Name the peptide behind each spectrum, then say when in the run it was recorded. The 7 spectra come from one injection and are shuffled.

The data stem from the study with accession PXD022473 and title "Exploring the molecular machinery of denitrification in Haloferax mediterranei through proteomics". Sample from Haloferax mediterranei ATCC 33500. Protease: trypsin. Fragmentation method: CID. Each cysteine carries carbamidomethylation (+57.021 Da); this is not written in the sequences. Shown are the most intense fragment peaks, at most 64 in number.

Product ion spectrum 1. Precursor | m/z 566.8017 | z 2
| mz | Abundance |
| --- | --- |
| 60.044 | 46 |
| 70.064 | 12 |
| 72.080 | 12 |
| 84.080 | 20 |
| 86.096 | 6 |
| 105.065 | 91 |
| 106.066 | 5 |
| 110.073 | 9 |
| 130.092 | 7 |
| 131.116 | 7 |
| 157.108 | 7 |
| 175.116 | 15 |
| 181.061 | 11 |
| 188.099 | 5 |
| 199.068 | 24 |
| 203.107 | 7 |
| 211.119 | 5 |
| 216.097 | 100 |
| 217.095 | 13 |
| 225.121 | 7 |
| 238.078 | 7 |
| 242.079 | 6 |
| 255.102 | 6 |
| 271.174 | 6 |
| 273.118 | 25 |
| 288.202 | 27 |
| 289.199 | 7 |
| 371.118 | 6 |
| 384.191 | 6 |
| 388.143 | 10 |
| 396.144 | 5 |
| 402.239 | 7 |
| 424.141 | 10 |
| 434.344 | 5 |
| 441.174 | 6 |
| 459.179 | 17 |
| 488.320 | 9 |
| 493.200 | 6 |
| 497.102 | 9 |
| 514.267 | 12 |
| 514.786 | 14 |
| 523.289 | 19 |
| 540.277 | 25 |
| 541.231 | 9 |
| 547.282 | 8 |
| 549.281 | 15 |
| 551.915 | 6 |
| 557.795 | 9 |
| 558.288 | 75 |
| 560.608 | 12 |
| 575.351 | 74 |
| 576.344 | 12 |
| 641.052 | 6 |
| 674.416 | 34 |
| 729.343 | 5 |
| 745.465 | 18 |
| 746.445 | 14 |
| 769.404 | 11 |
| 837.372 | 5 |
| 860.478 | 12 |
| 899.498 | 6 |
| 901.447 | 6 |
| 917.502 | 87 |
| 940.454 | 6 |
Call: SQGDAVSTVLR
Confidence: very strong, 99%
Peak identities: 175.116 = y1 | 288.202 = y2 | 488.320 = y4 | 575.351 = y5 | 674.416 = y6 | 745.465 = y7 | 860.478 = y8 | 917.502 = y9 | 523.289 = y10 2+ | 216.097 = b2 | 273.118 = b3 | 388.143 = b4 | 459.179 = b5 | 157.108 = y1-H2O | 271.174 = y2-NH3 | 899.498 = y9-H2O | 199.068 = b2-NH3 | 371.118 = b4-NH3 | 441.174 = b5-H2O | 541.231 = b6-NH3 | 60.044 = a1 | 557.795 = prec-H2O 2+ | 558.288 = prec-NH3 2+ | 72.080 = imm V | 86.096 = imm L/I
tR = 40.4 min

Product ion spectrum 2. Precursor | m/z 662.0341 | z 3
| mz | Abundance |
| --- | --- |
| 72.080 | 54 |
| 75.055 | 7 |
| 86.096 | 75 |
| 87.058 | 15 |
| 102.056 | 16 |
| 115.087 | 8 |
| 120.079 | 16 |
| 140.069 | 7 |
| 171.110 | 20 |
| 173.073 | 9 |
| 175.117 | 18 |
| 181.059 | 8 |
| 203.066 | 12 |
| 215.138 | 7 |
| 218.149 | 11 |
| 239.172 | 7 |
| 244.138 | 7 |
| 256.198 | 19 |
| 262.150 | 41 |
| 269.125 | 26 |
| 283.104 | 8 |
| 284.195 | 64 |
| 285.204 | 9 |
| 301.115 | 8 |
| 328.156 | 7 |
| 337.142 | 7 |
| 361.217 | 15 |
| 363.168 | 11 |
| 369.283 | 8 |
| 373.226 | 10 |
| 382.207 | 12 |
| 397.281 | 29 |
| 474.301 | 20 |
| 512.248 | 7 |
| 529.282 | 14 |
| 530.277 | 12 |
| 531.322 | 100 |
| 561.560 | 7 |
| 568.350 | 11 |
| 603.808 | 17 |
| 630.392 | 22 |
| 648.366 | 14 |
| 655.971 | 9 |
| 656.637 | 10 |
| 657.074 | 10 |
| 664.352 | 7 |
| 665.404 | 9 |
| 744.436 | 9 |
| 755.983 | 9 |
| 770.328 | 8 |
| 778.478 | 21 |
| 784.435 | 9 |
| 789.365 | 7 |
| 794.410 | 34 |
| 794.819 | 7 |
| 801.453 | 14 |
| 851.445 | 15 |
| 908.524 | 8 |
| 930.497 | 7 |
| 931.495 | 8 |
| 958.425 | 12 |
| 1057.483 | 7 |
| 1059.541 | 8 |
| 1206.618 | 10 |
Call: LGILPGNIFEEGNVGLVSR
Confidence: very strong, 99%
Peak identities: 175.117 = y1 | 262.150 = y2 | 361.217 = y3 | 474.301 = y4 | 531.322 = y5 | 630.392 = y6 | 744.436 = y7 | 801.453 = y8 | 930.497 = y9 | 1059.541 = y10 | 530.277 = y10 2+ | 1206.618 = y11 | 603.808 = y11 2+ | 794.410 = y15 2+ | 171.110 = b2 | 284.195 = b3 | 397.281 = b4 | 665.404 = b7 | 778.478 = b8 | 244.138 = y2-H2O | 784.435 = y8-NH3 | 648.366 = b7-NH3 | 908.524 = b9-NH3 | 256.198 = a3 | 369.283 = a4 | 269.125 = internal PGN | 283.104 = internal EGN-H2O | 301.115 = internal EGN | 382.207 = internal LPGN | 72.080 = imm V | 86.096 = imm L/I | 102.056 = imm E | 120.079 = imm F | 931.495 = y9 isotope
tR = 102.8 min

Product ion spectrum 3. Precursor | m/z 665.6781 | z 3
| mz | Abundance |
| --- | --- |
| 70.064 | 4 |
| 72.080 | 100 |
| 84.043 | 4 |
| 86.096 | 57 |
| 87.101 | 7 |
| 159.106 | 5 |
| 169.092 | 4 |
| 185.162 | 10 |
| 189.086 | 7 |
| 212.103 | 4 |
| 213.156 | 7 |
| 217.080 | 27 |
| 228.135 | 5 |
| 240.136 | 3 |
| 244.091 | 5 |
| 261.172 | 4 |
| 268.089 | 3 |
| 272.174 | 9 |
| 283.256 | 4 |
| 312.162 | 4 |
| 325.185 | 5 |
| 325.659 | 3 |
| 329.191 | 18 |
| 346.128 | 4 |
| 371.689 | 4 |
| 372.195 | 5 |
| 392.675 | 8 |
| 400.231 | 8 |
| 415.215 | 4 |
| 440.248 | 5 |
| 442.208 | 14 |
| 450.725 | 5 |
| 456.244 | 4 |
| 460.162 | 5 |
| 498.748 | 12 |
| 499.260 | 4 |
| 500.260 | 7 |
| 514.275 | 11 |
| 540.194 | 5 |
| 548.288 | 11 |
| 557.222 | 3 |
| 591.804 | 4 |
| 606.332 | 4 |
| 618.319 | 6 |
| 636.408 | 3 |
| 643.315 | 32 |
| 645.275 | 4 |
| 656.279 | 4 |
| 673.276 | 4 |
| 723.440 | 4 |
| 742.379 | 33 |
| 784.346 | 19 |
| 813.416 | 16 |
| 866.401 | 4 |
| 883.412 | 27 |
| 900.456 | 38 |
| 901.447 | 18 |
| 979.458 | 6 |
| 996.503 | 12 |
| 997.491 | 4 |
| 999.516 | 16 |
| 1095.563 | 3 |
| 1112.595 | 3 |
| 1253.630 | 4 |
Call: SEENPVQVLVSAVENAGPR
Confidence: very strong, 99%
Peak identities: 272.174 = y2 | 329.191 = y3 | 400.231 = y4 | 514.275 = y5 | 643.315 = y6 | 742.379 = y7 | 371.689 = y7 2+ | 813.416 = y8 | 900.456 = y9 | 450.725 = y9 2+ | 999.516 = y10 | 500.260 = y10 2+ | 1112.595 = y11 | 606.332 = y12 2+ | 217.080 = b2 | 346.128 = b3 | 460.162 = b4 | 557.222 = b5 | 656.279 = b6 | 784.346 = b7 | 883.412 = b8 | 996.503 = b9 | 1095.563 = b10 | 1253.630 = b12 | 312.162 = y3-NH3 | 442.208 = y9-NH3 2+ | 548.288 = y11-NH3 2+ | 540.194 = b5-NH3 | 866.401 = b8-NH3 | 979.458 = b9-NH3 | 189.086 = a2 | 212.103 = internal NP | 228.135 = internal VQ | 244.091 = internal EN | 325.185 = internal PVQ | 636.408 = internal PVQVLV | 70.064 = imm P | 72.080 = imm V | 84.043 = imm E-H2O | 86.096 = imm L/I
tR = 116.7 min

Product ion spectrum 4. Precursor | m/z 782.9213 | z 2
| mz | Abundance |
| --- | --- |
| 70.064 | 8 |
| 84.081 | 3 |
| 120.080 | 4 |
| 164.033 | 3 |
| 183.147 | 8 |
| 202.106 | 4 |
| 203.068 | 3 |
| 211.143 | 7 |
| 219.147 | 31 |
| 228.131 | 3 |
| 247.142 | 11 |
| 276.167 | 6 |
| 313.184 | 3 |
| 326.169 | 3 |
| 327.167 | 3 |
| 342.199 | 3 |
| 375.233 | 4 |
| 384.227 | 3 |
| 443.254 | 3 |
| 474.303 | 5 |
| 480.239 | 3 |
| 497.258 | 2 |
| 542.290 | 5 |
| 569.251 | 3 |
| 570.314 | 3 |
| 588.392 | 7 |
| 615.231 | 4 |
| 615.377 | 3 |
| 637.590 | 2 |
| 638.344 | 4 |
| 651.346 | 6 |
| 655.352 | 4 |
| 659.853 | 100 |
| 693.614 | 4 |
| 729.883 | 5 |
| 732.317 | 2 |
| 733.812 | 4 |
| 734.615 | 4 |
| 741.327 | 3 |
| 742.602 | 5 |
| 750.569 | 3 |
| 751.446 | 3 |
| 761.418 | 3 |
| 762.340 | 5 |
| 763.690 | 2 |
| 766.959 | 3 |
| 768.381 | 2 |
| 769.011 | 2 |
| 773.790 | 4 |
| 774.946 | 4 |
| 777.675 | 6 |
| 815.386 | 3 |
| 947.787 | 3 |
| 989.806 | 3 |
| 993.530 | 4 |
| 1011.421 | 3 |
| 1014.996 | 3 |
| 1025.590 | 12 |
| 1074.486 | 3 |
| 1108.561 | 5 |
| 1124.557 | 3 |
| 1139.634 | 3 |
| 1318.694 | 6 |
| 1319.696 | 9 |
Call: FVPLDNEYLVVTR
Confidence: very strong, 99%
Peak identities: 276.167 = y2 | 375.233 = y3 | 474.303 = y4 | 993.530 = y8 | 1108.561 = y9 | 1318.694 = y11 | 659.853 = y11 2+ | 247.142 = b2 | 815.386 = b7 | 651.346 = y11-NH3 2+ | 219.147 = a2 | 183.147 = internal PL-CO | 211.143 = internal PL | 326.169 = internal PLD | 569.251 = internal PLDNE | 732.317 = internal PLDNEY | 70.064 = imm P | 120.080 = imm F | 1319.696 = y11 isotope
tR = 79.9 min

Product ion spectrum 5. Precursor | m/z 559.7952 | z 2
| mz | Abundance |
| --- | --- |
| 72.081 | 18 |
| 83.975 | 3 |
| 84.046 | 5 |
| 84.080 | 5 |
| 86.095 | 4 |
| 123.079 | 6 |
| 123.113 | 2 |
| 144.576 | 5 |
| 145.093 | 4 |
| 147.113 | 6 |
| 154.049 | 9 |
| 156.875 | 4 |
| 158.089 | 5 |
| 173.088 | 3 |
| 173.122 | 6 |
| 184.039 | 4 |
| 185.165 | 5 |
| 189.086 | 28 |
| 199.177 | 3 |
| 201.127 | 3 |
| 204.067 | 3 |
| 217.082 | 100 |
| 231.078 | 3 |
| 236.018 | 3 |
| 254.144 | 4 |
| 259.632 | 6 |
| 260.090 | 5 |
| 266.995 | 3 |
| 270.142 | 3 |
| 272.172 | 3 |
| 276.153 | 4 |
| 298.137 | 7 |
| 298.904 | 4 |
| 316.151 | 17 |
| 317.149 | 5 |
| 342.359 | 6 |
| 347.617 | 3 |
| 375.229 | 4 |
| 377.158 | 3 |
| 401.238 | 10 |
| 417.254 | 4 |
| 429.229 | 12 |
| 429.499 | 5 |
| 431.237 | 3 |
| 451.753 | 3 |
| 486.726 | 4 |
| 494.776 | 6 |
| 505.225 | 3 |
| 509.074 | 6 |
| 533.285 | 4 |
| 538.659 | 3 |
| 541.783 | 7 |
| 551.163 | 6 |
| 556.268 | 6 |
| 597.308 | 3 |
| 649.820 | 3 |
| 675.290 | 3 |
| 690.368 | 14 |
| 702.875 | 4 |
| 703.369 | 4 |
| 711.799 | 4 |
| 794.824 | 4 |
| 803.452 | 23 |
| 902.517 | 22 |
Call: SEVIDSLVEK
Confidence: strong, 90%
Peak identities: 147.113 = y1 | 276.153 = y2 | 375.229 = y3 | 690.368 = y6 | 803.452 = y7 | 902.517 = y8 | 217.082 = b2 | 316.151 = b3 | 429.229 = b4 | 298.137 = b3-H2O | 189.086 = a2 | 401.238 = a4 | 72.081 = imm V | 84.046 = imm E-H2O | 84.080 = imm K-NH3 | 86.095 = imm L/I
tR = 52.0 min

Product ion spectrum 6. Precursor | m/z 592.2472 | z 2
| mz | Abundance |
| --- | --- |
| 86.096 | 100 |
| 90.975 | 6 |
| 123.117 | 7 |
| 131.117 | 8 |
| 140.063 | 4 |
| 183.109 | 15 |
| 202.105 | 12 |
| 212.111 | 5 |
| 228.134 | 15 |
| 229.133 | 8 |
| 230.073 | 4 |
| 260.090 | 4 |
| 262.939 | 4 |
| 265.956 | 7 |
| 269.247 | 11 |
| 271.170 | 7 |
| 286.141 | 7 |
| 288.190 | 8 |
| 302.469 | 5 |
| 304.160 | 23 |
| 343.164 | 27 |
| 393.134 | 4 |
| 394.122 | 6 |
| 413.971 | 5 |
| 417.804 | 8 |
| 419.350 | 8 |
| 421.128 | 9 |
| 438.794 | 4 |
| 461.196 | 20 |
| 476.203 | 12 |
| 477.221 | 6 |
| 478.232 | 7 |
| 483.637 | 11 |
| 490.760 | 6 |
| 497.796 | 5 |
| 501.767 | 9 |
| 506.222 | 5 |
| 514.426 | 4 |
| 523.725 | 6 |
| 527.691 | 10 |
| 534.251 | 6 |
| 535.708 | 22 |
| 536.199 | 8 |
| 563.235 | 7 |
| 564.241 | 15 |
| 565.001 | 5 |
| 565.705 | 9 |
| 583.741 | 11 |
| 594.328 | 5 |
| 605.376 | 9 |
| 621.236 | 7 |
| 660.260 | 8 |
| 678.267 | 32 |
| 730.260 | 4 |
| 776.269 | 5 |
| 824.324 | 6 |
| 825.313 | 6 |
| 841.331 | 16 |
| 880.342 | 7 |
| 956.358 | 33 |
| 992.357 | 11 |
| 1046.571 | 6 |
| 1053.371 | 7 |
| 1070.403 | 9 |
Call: LNDYDSGDER
Confidence: very strong, 99%
Peak identities: 304.160 = y2 | 476.203 = y4 | 563.235 = y5 | 678.267 = y6 | 841.331 = y7 | 956.358 = y8 | 1070.403 = y9 | 535.708 = y9 2+ | 228.134 = b2 | 343.164 = b3 | 506.222 = b4 | 880.342 = b8 | 660.260 = y6-H2O | 1053.371 = y9-NH3 | 992.357 = b9-NH3 | 478.232 = a4 | 583.741 = prec-NH3 2+ | 260.090 = internal DSG | 394.122 = internal DYD | 86.096 = imm L/I
tR = 14.1 min

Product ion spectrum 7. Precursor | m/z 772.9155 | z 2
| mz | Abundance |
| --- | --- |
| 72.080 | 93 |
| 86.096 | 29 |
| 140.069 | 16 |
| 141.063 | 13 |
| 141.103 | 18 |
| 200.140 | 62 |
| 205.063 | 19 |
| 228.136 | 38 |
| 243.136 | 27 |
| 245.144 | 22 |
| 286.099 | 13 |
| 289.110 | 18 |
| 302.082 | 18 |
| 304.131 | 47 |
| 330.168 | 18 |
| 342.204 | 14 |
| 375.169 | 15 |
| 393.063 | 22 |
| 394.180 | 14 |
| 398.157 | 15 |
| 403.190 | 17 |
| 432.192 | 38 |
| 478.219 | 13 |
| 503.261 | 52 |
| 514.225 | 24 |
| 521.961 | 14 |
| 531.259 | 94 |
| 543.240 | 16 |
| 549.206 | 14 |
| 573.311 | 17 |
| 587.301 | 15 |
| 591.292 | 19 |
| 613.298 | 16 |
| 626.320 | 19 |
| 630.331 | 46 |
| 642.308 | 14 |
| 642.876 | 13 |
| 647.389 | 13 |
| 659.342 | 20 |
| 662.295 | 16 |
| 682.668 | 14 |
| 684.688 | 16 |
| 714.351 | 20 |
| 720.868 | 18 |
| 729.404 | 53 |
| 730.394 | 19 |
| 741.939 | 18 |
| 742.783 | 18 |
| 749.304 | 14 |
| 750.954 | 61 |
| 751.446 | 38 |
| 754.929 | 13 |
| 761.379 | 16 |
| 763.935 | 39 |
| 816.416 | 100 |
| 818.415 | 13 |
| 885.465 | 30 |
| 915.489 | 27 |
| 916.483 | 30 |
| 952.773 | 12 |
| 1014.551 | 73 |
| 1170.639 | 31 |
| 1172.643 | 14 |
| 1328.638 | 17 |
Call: NIM[Oxidation]GVVVPQIESSR
Confidence: strong, 90%
Peak identities: 478.219 = y4 | 816.416 = y7 | 915.489 = y8 | 1014.551 = y9 | 1170.639 = y11 | 659.342 = y12 2+ | 228.136 = b2 | 375.169 = b3 | 432.192 = b4 | 531.259 = b5 | 630.331 = b6 | 729.404 = b7 | 514.225 = b5-NH3 | 613.298 = b6-NH3 | 200.140 = a2 | 503.261 = a5 | 205.063 = internal M[Oxidation]G | 243.136 = internal IE | 304.131 = internal M[Oxidation]GV | 330.168 = internal IES | 642.308 = internal PQIESS | 72.080 = imm V | 86.096 = imm L/I
tR = 62.6 min